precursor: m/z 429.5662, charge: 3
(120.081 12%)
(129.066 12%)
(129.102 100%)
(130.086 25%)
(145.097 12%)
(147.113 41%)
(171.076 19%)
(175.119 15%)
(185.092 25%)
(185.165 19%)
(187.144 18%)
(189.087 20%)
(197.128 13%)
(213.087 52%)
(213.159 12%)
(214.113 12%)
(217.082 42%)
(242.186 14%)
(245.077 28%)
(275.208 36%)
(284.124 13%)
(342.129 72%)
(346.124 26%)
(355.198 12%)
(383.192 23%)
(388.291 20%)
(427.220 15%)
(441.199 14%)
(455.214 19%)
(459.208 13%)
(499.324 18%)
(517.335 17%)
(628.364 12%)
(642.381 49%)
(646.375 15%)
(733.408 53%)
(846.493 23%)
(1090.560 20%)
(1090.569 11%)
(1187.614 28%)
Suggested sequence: VPDEISEEIKK, confident, 99%
PTMs: none; Theoretical neutral mass: 1285.6765 Da; Precursor mass error: +0.2 ppm; Matched intensity: 57%; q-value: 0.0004; Protein: CWF19-like protein 1 (LOC118266461, A0A2H1WV96); Species: Spodoptera frugiperda
Fragment ions: 129.102 is y1-H2O; 130.086 is y1-NH3; 147.113 is y1; 197.128 is b2; 275.208 is y2; 342.129 is int PDE; 346.124 is int SEE; 388.291 is y3; 441.199 is b4; 455.214 is int PDEI; 459.208 is int EISE; 499.324 is y4-H2O; 517.335 is y4; 628.364 is y5-H2O; 646.375 is y5; 733.408 is y6; 846.493 is y7; 1090.560 is y9; 1187.614 is y10

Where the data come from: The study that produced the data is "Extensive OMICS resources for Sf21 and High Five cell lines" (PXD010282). Organisms in this study: Spodoptera frugiperda and Trichoplusia ni. Conditions of this sample: strain: Sf21; material: cells; extract: tryptic peptides, high pH reversed-phase prefractionated; method: MaxQuant Andromeda peak list, HCD FTMS. Enzymatic digestion was performed using trypsin. Fragments with a clear isotope pattern were recalculated as singly charged ions.